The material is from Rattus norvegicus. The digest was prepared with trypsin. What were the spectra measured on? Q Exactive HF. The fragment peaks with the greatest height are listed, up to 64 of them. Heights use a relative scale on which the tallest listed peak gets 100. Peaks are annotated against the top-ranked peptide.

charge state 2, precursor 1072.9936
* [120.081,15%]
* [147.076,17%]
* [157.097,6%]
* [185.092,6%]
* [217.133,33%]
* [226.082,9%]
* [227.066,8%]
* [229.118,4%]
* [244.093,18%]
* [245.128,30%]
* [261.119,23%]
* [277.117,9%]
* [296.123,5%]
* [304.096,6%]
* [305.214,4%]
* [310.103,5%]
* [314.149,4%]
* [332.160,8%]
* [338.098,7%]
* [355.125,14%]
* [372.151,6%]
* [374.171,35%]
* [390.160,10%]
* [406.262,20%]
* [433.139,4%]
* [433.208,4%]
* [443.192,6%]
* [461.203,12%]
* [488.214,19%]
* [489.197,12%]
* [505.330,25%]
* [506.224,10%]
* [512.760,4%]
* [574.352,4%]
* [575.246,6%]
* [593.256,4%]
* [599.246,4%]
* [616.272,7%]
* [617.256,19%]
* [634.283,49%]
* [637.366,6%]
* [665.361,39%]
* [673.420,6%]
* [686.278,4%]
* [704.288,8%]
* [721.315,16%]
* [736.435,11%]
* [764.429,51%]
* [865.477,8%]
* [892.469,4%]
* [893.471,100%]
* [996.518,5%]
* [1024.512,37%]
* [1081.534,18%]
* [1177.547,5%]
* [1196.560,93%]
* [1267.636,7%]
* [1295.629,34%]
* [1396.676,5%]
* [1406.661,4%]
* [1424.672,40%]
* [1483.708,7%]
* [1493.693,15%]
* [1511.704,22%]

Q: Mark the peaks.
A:
120.08	imm. F
147.08	y1
157.10	int SP-CO
185.09	int SP
217.13	int PF-CO
229.12	int VE
244.09	y2-NH3
245.13	int PF
261.12	y2
277.12	int FE
304.10	int MGD
305.21	cleaved tag
314.15	int SPF-H2O
332.16	int SPF
372.15	y3-H2O
374.17	int PFE
390.16	y3
406.26	b1
433.14	int EMGD
461.20	int ESPF
488.21	int VC(cam)VE
505.33	b2
616.27	y5-H2O
617.26	y5-NH3
634.28	y5
637.37	a3
665.36	b3
704.29	y6-NH3
721.32	y6
736.44	a4
764.43	b4
865.48	a5
893.47	b5
996.52	a6
1024.51	b6
1081.53	b7
1196.56	b8
1267.64	a9
1295.63	b9
1396.68	a10
1406.66	b10-H2O
1424.67	b10
1483.71	a11
1493.69	b11-H2O
1511.70	b11

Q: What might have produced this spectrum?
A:
1. (tmtpro)-TVC(cam)VEMGDVESPFENQ [99%]